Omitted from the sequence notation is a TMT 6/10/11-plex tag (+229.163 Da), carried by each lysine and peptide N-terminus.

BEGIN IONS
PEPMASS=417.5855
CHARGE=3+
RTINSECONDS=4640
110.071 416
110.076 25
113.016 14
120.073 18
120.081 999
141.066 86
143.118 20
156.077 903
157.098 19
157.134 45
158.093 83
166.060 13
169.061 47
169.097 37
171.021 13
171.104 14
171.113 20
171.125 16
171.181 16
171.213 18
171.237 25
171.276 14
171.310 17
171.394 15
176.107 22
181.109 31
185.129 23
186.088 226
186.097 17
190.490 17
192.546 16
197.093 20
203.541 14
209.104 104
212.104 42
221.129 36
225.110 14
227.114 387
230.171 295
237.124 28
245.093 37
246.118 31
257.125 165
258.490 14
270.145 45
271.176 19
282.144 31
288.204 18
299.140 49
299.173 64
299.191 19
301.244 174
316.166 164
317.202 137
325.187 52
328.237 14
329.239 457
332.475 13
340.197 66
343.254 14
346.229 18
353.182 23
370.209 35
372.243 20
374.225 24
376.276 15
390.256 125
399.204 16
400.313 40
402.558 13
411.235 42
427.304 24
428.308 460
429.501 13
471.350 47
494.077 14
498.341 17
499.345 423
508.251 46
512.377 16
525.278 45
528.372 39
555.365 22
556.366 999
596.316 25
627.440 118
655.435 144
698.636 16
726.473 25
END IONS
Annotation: H immonium (110.07), internal-VA-28 (143.12), y1 (156.08), internal-GV (157.10), internal-AL-28 (157.13), internal-AN-28 (158.09), internal-VA (171.11), internal-AL (185.13), internal-AN (186.09), y2-18 (209.10), y2 (227.11), tag ion (230.17), internal-ANA (257.13), internal-NAL (299.17), a1 (301.24), b1 (329.24), y3 (340.20), internal-ANAL (370.21), a2 (400.31), y4 (411.24), b2 (428.31), a3 (471.35), b3 (499.35), y5-17 (508.25), y5 (525.28), a4 (528.37), b4 (556.37), y6 (596.32), a5 (627.44), b5 (655.44), b6 (726.47)
Sequence: VVAGVANALAH
Match confidence: firm, 99%
Lower-ranked matches: -
Mods: only the fixed ones; Elemental formula: C53[13C]4H96N15[15N]O15; Observed mass: 1249.735 Da

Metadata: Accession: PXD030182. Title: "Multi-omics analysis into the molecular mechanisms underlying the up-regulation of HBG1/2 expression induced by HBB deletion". Sample from Homo sapiens. Conditions of this sample: strain: HUDEP2; material: cells; mixed conditions: wild type and HBB knockout. Digestion was done with trypsin. Fragment spectra were generated by HCD and measured on LTQ Orbitrap.